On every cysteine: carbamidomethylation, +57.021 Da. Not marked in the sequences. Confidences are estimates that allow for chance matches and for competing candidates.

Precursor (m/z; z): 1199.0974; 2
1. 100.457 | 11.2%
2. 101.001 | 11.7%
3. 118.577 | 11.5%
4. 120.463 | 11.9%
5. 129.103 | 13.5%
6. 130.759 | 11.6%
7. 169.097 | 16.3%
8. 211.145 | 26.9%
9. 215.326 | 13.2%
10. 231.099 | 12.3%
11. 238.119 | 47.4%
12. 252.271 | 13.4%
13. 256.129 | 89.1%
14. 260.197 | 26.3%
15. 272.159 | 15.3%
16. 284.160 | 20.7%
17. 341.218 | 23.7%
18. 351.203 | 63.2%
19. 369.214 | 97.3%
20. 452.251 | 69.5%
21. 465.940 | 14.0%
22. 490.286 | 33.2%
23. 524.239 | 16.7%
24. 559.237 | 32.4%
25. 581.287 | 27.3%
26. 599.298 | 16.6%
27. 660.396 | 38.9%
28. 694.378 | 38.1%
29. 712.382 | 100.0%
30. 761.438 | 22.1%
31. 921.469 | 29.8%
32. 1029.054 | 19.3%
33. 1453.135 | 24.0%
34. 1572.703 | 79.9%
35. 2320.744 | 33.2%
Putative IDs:
- LPASLTEIGSSAFSDCTGLTELK (probable)
Modifications: only the fixed ones
Calculated mass: 2396.1781 Da
Mass error: +0.9 ppm
Bond coverage: 9 of 22
Protein match: Surface antigen BspA (TPE_1291, S6A3Q6)
Assigned peaks:
129.10	y1-H2O
169.10	internal PA
211.15	b2
231.10	internal TE
238.12	internal PAS-H2O
256.13	internal PAS
260.20	y2
272.16	internal ASL
341.22	a4
351.20	b4-H2O
369.21	b4
490.29	y4
660.40	y6
694.38	b7-H2O
712.38	b7
761.44	y7
921.47	y8
1572.70	y15

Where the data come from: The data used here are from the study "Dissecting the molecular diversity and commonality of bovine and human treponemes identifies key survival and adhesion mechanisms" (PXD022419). Experimental condition: organism: Treponema pedis; material: cell pellet. The proteins were cleaved with trypsin. Mass spectrometer: Q Exactive.